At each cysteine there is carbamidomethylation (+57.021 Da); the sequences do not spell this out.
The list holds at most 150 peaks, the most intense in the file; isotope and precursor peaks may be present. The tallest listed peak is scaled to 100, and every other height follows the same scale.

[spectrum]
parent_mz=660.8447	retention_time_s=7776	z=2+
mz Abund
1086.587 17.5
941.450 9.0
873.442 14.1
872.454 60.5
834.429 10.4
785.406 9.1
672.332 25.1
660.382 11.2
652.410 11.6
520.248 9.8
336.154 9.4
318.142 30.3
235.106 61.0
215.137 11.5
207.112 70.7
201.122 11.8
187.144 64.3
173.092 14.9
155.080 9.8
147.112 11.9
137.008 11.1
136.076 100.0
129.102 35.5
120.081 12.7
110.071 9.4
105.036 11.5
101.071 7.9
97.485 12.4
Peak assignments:
m/z 147.112: y_1
m/z 672.332: y_5
m/z 872.454: y_7
m/z 1086.587: y_9
m/z 235.106: b_2
m/z 336.154: b_3
m/z 129.102: y_1-H2O
m/z 318.142: b_3-H2O
m/z 207.112: a_2
m/z 155.080: int AT-H2O
m/z 173.092: int AT
m/z 187.144: int TL-CO
m/z 201.122: int LS
m/z 215.137: int TL
m/z 120.081: imm(F)
m/z 136.076: imm(Y)
Candidate peptides:
* YATLSLFNTYK (confidence 0.99)
Theoretical neutral mass: 1319.6762 Da | Share of listed intensity explained: 81% | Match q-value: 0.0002 | Precursor neutral mass: 1319.675 Da | Stretches of unproven order: Y1-A2, S5-L6, F7-Y10

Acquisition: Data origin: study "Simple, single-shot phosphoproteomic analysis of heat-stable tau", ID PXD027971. Species listed for the study: Macaca mulatta and Rattus norvegicus. Conditions of this sample: material: dorsolateral prefrontal cortex; time: 19.5 years of age; age group: aged, low tau phosphorylation; extract: heat-stable fraction, total lysate (unenriched). The enzyme used for digestion was trypsin. Instrument for these spectra: Q Exactive.